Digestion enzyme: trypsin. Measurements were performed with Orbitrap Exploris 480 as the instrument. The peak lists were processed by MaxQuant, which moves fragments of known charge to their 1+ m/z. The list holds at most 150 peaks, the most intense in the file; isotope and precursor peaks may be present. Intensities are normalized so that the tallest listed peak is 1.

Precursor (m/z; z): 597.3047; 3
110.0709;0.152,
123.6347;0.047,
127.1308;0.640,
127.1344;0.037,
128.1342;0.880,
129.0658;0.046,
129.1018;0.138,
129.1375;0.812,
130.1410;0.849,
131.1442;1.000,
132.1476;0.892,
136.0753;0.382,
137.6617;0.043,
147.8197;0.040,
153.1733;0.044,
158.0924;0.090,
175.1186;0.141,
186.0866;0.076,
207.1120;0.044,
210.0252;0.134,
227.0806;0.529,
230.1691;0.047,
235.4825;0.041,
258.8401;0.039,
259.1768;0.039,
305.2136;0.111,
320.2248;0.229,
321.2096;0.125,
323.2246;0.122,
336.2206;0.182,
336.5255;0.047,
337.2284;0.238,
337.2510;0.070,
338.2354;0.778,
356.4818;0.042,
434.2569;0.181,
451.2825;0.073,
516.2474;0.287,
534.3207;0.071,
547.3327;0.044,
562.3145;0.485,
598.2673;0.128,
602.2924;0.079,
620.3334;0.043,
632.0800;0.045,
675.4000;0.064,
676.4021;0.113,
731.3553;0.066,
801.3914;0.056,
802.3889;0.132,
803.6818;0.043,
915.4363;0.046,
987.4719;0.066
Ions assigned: 175.1186 y1 +R, 602.2924 y4 +TYY, 801.3914 y6 +AQ, 915.4363 y7 +N, 434.2569 b1 +(+304.21)-E, 562.3145 b2 +Q, 675.4000 b3 +I, 158.0924 y1-NH3, 534.3207 a2, 136.0753 imm. Y, 305.2136 intact tag, 127.1308 tag reporter, 127.1344 tag reporter, 128.1342 tag reporter, 129.1375 tag reporter, 130.1410 tag reporter, 131.1442 tag reporter, 132.1476 tag reporter
First choice: (+304.21)-EQIEANAQTYYR (0.99)
Precursor error: -2.5 ppm
Share of listed intensity explained: 61%
Precursor neutral mass: 1788.892 Da
Order taken from the database: E4-A5, A7-Q8, T9-Y11